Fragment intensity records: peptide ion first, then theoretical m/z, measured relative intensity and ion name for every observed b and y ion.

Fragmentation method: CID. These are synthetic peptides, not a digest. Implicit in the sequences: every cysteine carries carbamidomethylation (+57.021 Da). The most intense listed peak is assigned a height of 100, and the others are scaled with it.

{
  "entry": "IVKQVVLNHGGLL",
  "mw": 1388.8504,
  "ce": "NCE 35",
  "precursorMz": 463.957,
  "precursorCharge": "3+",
  "mz": [213.160,235.160,245.186,284.694,334.229,341.255,359.229,362.211,390.771,411.745,516.322,525.309,544.832,568.382,573.343,589.356,610.331,629.885,638.890,667.450,723.415,780.534,822.483],
  "rel": [4,2,2,2,11,1,3,4,6,4,8,2,2,14,13,38,10,100,4,7,27,2,1],
  "ann": ["b2","b4^2+","y2","b5^2+","b6^2+","b3","y4","y7^2+","b7^2+","y8^2+","b9^2+","y10^2+","b10^2+","b5","b11^2+","y11^2+","y6","b12^2+","y12^2+","b6","y7","b7","y8"]
}

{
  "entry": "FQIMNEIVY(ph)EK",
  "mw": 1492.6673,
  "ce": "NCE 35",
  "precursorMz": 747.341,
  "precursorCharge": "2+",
  "mz": [276.134,389.218,430.694,519.185,520.259,553.235,618.253,634.302,673.807,731.338,763.344,860.380,876.428,974.423,975.497,1105.464,1218.526,1346.606,1347.569],
  "rel": [49,28,2,84,25,6,55,28,19,71,13,22,23,58,48,91,100,7,13],
  "ann": ["b2","b3","y6^2+","y3","b4","y8^2+","y4","b5","y10^2+","y5","b6","y6","b7","y7","b8","y8","b9","y10","b10"]
}

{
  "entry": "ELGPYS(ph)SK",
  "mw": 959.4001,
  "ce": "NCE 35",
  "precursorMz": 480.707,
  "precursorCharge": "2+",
  "mz": [147.113,234.145,243.134,282.607,300.155,331.133,359.644,397.208,401.143,416.186,560.271,564.207,661.259,718.281,727.270,814.302,831.365],
  "rel": [10,2,9,12,1,21,68,5,100,10,3,19,16,48,1,17,5],
  "ann": ["y1","y2","b2","y4^2+","b3","y5^2+","y6^2+","b4","y3","y7^2+","b5","y4","y5","y6","b6","b7","y7"]
}

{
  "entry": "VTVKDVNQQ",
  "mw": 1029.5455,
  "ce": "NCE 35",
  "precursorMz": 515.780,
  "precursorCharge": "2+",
  "mz": [201.123,275.135,378.716,389.178,428.287,442.745,466.246,488.246,603.273,642.382,731.368,756.425,830.437,884.484],
  "rel": [11,33,11,78,56,100,33,78,56,100,33,56,78,100],
  "ann": ["b2","y2","b7^2+","y3","b4","b8^2+","y8^2+","y4","y5","b6","y6","b7","y7","b8"]
}

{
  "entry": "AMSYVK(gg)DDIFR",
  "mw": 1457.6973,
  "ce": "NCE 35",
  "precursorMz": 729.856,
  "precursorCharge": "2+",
  "mz": [290.117,322.187,333.166,435.271,453.180,454.235,455.210,503.769,512.724,550.298,552.249,569.266,585.301,628.817,642.800,665.325,694.337,794.387,907.463,909.413,1006.532,1024.440,1137.525,1169.595,1256.627,1284.593],
  "rel": [7,12,1,27,8,4,3,19,7,15,18,2,32,100,11,57,33,19,66,7,31,9,10,9,19,8],
  "ann": ["b3","y2","y5^2+","y3","b4","y6^2+","b7^2+","y7^2+","b8^2+","y4","b5","b9^2+","y8^2+","y9^2+","b10^2+","y5","y10^2+","b6","y6","b7","y7","b8","b9","y8","y9","b10"]
}

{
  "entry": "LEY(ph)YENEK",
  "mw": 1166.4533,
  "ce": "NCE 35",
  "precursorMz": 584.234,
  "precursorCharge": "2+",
  "mz": [243.134,276.155,390.198,486.164,519.241,527.692,649.227,682.304,778.270,892.312,925.334,1021.355,1054.376],
  "rel": [18,1,7,19,20,9,3,23,4,2,100,3,11],
  "ann": ["b2","y2","y3","b3","y4","y7^2+","b4","y5","b5","b6","y6","b7","y7"]
}

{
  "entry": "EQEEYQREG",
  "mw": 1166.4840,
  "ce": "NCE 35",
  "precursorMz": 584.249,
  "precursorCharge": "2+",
  "mz": [205.082,258.108,361.183,455.699,482.212,489.242,516.194,519.728,546.733,652.305,679.257,781.348,807.316,910.390,963.417],
  "rel": [8,8,99,15,6,82,6,8,44,100,6,33,5,27,9],
  "ann": ["y2","b2","y3","y7^2+","b7^2+","y4","b4","y8^2+","b8^2+","y5","b5","y6","b6","y7","b7"]
}

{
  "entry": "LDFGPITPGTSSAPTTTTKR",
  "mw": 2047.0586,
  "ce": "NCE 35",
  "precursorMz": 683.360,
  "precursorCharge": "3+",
  "mz": [229.118,376.187,402.732,433.208,604.318,643.345,652.844,703.368,744.393,759.910,804.457,808.436,836.947,910.481,967.995],
  "rel": [3,3,1,9,2,5,20,25,4,5,3,100,54,43,8],
  "ann": ["b2","b3","y7^2+","b4","y12^2+","b6","y13^2+","y14^2+","b7","y15^2+","y7","y16^2+","y17^2+","y18^2+","y19^2+"]
}

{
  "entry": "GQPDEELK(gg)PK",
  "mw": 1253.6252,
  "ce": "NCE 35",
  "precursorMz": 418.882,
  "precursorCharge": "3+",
  "mz": [186.087,243.655,244.166,486.303,506.241,527.210,535.280,656.252],
  "rel": [15,1,7,3,3,2,100,1],
  "ann": ["b2","y3^2+","y2","y3","b8^2+","b5","y8^2+","b6"]
}

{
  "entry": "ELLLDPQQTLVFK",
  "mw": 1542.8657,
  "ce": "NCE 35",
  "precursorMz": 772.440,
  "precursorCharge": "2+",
  "mz": [243.134,294.181,356.218,368.224,393.250,432.253,469.302,480.779,506.334,538.293,584.329,594.835,607.381,651.377,681.382,707.919,735.440,809.440,863.499,937.499,960.551,1038.547,1075.578,1151.631,1188.662,1250.699,1301.746,1397.767],
  "rel": [11,10,20,1,7,2,10,14,5,8,18,10,8,30,4,8,7,2,5,3,100,4,96,5,26,8,4,4],
  "ann": ["b2","y2","b3","y6^2+","y3","y7^2+","b4","y8^2+","y4","y9^2+","b5","y10^2+","y5","y11^2+","b6","y12^2+","y6","b7","y7","b8","y8","b9","y9","b10","y10","b11","y11","b12"]
}

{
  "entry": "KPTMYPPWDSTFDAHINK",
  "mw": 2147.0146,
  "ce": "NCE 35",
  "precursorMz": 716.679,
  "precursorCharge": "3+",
  "mz": [226.155,256.153,261.156,311.157,359.683,374.240,408.210,422.719,458.243,473.243,501.249,511.299,516.759,558.763,574.273,582.336,602.279,621.307,652.803,667.312,697.363,726.337,764.365,783.850,815.412,819.369,844.431,845.897,887.898,911.417,944.440,945.479,961.941,1001.491,1010.467,1032.511,1116.518,1147.538,1203.550,1304.598,1333.617],
  "rel": [11,3,14,3,9,11,6,9,11,14,11,17,20,17,14,26,20,66,20,14,49,6,100,9,6,6,66,54,20,23,63,54,17,49,57,29,14,23,3,6,6],
  "ann": ["b2","y4^2+","y2","b5^2+","b6^2+","y3","b7^2+","y7^2+","b4","y8^2+","b8^2+","y4","y9^2+","b9^2+","y10^2+","y5","b10^2+","b5","b11^2+","y11^2+","y6","b12^2+","y13^2+","b13^2+","b7","b14^2+","y7","y14^2+","b15^2+","y15^2+","b16^2+","y8","y16^2+","b8","y17^2+","y9","b9","y10","b10","b11","y11"]
}

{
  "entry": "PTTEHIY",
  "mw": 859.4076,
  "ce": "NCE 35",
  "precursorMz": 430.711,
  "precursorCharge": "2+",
  "mz": [182.081,199.108,283.632,295.165,300.155,331.661,340.174,561.267,566.257,662.314,679.341,763.362],
  "rel": [27,13,28,27,1,5,67,3,100,43,28,21],
  "ann": ["y1","b2","b5^2+","y2","b3","y5^2+","b6^2+","y4","b5","y5","b6","y6"]
}

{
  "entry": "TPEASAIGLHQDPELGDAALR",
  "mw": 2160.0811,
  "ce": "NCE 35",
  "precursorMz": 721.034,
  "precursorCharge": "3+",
  "mz": [288.203,328.150,358.208,359.240,399.187,430.277,471.256,486.219,489.256,528.770,545.304,553.285,557.257,592.799,602.326,610.799,659.325,661.328,670.341,715.410,723.847,727.362,746.381,780.389,802.923,808.899,838.442,840.446,844.452,866.413,881.958,901.931,917.476,937.450,941.505,977.505,981.998,1030.524,1056.532,1184.591,1220.591,1321.650],
  "rel": [3,12,3,4,12,30,32,8,8,3,9,16,11,4,54,81,8,12,21,22,2,3,62,13,47,4,47,9,8,9,80,3,82,5,100,8,54,11,20,7,16,2],
  "ann": ["y2","b3","y7^2+","y3","b4","y4","y9^2+","b5","b10^2+","y10^2+","y5","b11^2+","b6","y11^2+","y6","b12^2+","b13^2+","y12^2+","b7","y7","b14^2+","b8","y14^2+","b15^2+","y15^2+","b16^2+","y16^2+","b9","y8","b17^2+","y17^2+","b18^2+","y18^2+","b19^2+","y9","b10","y19^2+","y20^2+","y10","y11","b12","y12"]
}